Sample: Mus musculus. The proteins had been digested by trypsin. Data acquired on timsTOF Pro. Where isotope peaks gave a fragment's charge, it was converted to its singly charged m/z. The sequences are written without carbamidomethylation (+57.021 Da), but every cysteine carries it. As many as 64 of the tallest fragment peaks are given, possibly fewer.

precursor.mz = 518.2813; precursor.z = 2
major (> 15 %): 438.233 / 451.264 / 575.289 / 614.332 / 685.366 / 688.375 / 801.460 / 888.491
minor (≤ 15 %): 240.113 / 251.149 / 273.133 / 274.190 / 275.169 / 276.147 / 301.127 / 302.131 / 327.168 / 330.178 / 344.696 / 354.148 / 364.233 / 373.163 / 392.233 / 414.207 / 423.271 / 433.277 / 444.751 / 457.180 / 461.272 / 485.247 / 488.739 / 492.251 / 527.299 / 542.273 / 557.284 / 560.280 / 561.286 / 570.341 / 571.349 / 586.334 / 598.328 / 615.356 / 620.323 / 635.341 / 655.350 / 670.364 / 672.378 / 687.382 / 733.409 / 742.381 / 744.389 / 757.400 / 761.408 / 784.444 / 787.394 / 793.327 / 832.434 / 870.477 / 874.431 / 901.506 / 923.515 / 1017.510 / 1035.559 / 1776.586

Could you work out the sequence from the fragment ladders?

Since the precursor at m/z 518.2813 has charge 2+, its neutral mass is 1034.548 Da.

Stepping through the y ions from the C-terminus, beginning from water plus a proton (19.018):
y 275.169: +256.151 = a gap, perhaps K + Q
y 438.233: +163.064 = Y
y 575.289: +137.056 = H
y 688.375: +113.086 = L/I
y 801.460: +113.085 = L/I
y 888.491: +87.031 = S
Interval from the last y ion to the full peptide (MH+): 147.06 = F

Starting from a proton (1.007), the b series reads from the N-terminus:
b 461.272: +460.265 = a gap (residues unknown)
b 598.328: +137.056 = H
b 761.408: +163.080 = Y
b 832.434: +71.026 = A
From the final b ion to the whole peptide (MH+ minus water): 185.11 = a gap, perhaps G + K

Reading, N- to C-terminus: FSLLHYA(185.11 Da) (unresolved stretches are given as masses). Read L as L or I.

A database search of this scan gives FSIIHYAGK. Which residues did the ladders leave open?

The gap of 185.11 is GK, calculated 185.116.
Total: 1034.555 Da calculated, 1034.548 Da from the precursor.

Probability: 0.99
Identified fragments: 275.17 (y3+), 438.23 (y4+), 575.29 (y5+), 688.38 (y6+), 344.70 (y6++), 801.46 (y7+), 888.49 (y8+), 444.75 (y8++), 461.27 (b4+), 598.33 (b5+), 761.41 (b6+), 832.43 (b7+), 784.44 (y7-NH3+), 870.48 (y8-H2O+), 330.18 (b3-H2O+), 433.28 (a4+), 570.34 (a5+), 1035.56 (prec+), 251.15 (int(IH)), 273.13 (int(HY-CO)), 301.13 (int(HY)), 364.23 (int(IIH)), 451.26 (int(SIIH)), 485.25 (int(IHYA)), 527.30 (int(IIHY))